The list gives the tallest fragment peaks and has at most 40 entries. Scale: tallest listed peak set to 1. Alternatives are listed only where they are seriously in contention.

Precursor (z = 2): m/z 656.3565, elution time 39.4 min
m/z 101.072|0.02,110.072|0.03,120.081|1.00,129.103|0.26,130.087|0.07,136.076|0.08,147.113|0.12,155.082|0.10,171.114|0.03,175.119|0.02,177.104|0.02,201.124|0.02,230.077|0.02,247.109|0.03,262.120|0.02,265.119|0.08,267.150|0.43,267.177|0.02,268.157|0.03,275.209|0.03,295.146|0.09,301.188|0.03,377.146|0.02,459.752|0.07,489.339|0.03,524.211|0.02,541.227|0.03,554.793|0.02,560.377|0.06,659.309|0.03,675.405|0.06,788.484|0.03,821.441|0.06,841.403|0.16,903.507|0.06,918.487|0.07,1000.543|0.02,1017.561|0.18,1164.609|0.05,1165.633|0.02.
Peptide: FFNDLDATIKK - 0.99
Molecular formula: C61H94N14O18; Calculated monoisotopic mass: 1310.6871 Da; Matched intensity: 73%; Cleavages seen: 9 of 10; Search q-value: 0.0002; Taxon: Dictyostelium discoideum; Measured neutral mass: 1310.698 Da
Identified fragments: 120.081 -> F immonium | 129.103 -> y1-H2O | 130.087 -> y1-NH3 | 147.113 -> y1 | 230.077 -> ND internal | 262.120 -> FN internal | 267.150 -> a2 | 275.209 -> y2 | 295.146 -> b2 | 377.146 -> FND internal | 489.339 -> y4 | 524.211 -> b4 | 560.377 -> y5 | 675.405 -> y6 | 788.484 -> y7 | 903.507 -> y8 | 1000.543 -> y9-NH3 | 1017.561 -> y9 | 1164.609 -> y10

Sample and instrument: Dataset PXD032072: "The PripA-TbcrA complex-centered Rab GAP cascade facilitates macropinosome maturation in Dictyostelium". The sample was taken from Dictyostelium discoideum. The study identifies the PripA-TbcrA complex acting as a Rab GAP cascade during macropinosome maturation in Dictyostelium. Proteins bound to PripA-GFP were pulled down with anti-GFP beads, separated by SDS-PAGE, and each lane was cut into three slices for LC-MS/MS. Protease: trypsin. Fragmentation by HCD; spectra measured on Q Exactive.